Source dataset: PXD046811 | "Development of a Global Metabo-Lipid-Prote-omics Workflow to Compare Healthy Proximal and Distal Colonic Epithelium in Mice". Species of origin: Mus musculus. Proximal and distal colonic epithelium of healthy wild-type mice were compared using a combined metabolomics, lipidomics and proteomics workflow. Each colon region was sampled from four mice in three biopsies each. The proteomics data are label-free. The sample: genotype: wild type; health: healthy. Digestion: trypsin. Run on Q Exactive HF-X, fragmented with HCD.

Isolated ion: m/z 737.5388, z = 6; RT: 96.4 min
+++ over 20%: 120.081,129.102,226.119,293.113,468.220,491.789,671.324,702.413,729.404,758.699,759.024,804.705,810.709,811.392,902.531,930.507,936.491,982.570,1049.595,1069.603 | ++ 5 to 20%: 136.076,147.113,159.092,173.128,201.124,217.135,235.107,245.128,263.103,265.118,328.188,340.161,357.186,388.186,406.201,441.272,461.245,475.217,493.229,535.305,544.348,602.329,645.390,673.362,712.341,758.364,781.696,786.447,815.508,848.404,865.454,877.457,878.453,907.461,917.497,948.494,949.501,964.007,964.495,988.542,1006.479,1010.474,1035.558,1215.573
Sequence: KGDVLHMHYTGKLEDGTEFDSSLPQNQPFVFSLGTGQVIK
Assignment confidence: 90%
Precursor error: +1.0 ppm
Share of listed intensity explained: 37%
Bonds covered: 10 of 39
Protein: Peptidyl-prolyl cis-trans isomerase FKBP2 (Fkbp2, P45878)
Taxon: Mus musculus
Residues the ladder does not order: K1-E18, F19-D20, S21-L23, P24-V30, G36-I39
Peak identities:
mz,ion
702.413,y7
120.081,immonium F
468.220,int(PQNQ)
930.507,y17 2+
758.699,b20 3+
902.531,y9
129.102,y1-H2O
671.324,b18 3+
1049.595,y10
645.390,y6
136.076,immonium Y
328.188,int(DVL)
544.348,y5
712.341,int(PQNQPF)
815.508,y8
147.113,y1
340.161,int(PQN)
1215.573,b22-H2O 2+
1006.479,b18 2+
Probably co-isolated: EYLSPVLADLAQR (2+, m/z 737.90): b2 293.113, b3 406.201, b4 493.229, y5 602.329, y6 673.362, y7 786.447, y9 982.570, y10 1069.603